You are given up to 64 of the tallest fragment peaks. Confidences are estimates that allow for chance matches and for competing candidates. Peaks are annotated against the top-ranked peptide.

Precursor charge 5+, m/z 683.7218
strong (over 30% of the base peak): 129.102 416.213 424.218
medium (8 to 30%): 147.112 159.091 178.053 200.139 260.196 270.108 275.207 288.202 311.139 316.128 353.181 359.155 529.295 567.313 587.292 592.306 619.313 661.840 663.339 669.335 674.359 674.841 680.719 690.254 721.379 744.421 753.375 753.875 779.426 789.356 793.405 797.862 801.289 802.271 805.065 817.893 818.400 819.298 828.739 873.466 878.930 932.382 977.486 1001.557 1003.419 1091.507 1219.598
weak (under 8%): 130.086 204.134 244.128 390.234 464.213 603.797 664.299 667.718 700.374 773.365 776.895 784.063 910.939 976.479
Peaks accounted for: 147.112 = y(1); 416.213 = y(4); 529.295 = y(5); 744.421 = y(7); 873.466 = y(8); 1001.557 = y(9); 753.375 = y(13)²⁺; 817.893 = y(14)²⁺; 910.939 = y(15)²⁺; 669.335 = y(17)³⁺; 244.128 = b(2); 359.155 = b(3); 690.254 = b(6); 819.298 = b(7); 932.382 = b(8); 1003.419 = b(9); 797.862 = b(14)²⁺; 129.102 = y(1)-H2O; 130.086 = y(1)-NH3; 721.379 = y(13)-CH4SO²⁺; 801.289 = b(7)-H2O; 802.271 = b(7)-NH3; 789.356 = b(14)-NH3²⁺; 270.108 = int PGD; 464.213 = int KYDG; 159.091 = immonium W; 753.875 = y(13)²⁺ 13C; 818.400 = y(14)²⁺ 13C
Match: KDDTDDEIAKYDGKWEVEEM(+15.99)KESKLPGDK [very high, 99%]
PTMs: oxidation on M20; Formula: C146H228N36O56S; Theoretical neutral mass: 3413.5821 Da; Intensity explained: 54%; Bond coverage: 16 of 28; Protein match: Calnexin (CANX, P27824); Protein positions: 90-118; Precursor neutral mass: 3413.573 Da

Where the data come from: The biological material was derived from Homo sapiens. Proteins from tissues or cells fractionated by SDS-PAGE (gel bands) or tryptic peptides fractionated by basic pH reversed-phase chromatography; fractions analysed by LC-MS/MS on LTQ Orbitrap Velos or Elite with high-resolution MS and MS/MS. Recorded for this sample: clinical group: histologically normal; time: fetal; material: testis; extract: basic reversed-phase peptide fractionation; method: basic reversed-phase fractionation, LTQ Orbitrap Elite; fraction: 29. The protease used was trypsin. Fragmentation = HCD.